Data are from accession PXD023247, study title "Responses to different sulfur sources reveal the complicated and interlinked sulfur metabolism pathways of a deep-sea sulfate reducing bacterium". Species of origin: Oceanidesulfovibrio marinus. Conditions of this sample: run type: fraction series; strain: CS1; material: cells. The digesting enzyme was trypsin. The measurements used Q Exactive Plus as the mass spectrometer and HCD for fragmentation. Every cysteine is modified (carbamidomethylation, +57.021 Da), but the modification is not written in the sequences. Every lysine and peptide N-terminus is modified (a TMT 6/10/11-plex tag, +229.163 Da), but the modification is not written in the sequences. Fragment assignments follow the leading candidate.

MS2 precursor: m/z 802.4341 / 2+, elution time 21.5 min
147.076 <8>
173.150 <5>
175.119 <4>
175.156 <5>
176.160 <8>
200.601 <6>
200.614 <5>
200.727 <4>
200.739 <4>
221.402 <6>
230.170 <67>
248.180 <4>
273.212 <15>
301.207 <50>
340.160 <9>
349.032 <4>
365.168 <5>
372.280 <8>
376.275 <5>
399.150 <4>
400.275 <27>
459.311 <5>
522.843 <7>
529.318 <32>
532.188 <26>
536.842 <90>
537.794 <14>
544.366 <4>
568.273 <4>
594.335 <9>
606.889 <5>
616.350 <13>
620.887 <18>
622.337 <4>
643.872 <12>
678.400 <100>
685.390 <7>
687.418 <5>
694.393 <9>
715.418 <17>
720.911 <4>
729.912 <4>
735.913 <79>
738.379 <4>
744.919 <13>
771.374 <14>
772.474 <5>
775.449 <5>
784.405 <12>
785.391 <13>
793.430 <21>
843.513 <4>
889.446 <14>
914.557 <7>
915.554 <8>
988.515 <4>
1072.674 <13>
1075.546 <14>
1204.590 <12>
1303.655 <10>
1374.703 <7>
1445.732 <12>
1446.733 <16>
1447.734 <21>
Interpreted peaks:
y5+	532.19
y6+ +K	889.45
y7+ +V	988.52
y8+ +S	1075.55
y9+ +E	1204.59
y10+ +V	1303.66
b1+ +A	301.21
b2+ +V	400.28
b3+ +E	529.32
b4+ +S	616.35
b5+ +V	715.42
b6+ +K	1072.67
b6++	536.84
b8++ +PA	620.89
b9++ +D	678.40
b10++ +D	735.91
a1+	273.21
a2+	372.28
prec-H2O++	793.43
int. PADD	399.15
int. SVK	544.37
cleaved tag	230.17
Best candidate: AVESVKPADDD, 99%
Chemical formula: C63[13C]8H116N14[15N]2O25 | Error: +1.9 ppm | Explained intensity: 67% | Bonds covered: 9 of 10 | Taxon: Oceanidesulfovibrio marinus | Neutral mass: 1602.854 Da | Order not fixed by the main ion series: P7-A8